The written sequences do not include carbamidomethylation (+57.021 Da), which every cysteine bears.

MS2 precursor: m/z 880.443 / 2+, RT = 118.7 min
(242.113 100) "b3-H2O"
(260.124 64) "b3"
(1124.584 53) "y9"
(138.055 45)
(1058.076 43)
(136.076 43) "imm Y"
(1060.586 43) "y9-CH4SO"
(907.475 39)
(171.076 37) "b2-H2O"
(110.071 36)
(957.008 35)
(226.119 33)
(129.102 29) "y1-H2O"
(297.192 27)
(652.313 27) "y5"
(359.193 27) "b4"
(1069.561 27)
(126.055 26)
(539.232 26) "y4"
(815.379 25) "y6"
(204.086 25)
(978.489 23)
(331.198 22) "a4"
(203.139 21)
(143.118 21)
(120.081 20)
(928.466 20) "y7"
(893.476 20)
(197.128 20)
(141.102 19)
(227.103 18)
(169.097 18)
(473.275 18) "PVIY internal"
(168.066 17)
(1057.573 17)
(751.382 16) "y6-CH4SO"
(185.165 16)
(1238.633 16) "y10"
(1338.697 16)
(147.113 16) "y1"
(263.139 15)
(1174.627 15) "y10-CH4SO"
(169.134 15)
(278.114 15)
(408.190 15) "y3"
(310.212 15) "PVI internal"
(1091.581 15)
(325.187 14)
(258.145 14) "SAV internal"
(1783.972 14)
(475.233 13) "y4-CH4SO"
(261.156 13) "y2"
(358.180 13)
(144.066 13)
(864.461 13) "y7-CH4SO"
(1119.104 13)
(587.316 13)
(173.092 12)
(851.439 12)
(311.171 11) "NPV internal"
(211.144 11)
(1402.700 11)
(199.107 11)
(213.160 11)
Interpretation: TSAVYNPVIYIMM[+15.9949]NK
Probability: 0.95
Modifications: oxidation on M13
Formula: C79H126N18O23S2
Monoisotopic mass: 1758.8685 Da
Share of listed intensity explained: 47%
Bonds covered: 11 of 14
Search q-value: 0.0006
Source protein: Rhodopsin (RHO, P02699)
Residues: 297-311
Protein's organism: Bos taurus

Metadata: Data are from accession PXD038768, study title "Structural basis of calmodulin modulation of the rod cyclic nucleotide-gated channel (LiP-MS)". organism=Bos taurus. Enzyme: trypsin. Instrument used: Orbitrap Exploris 480. Fragmentation used: HCD.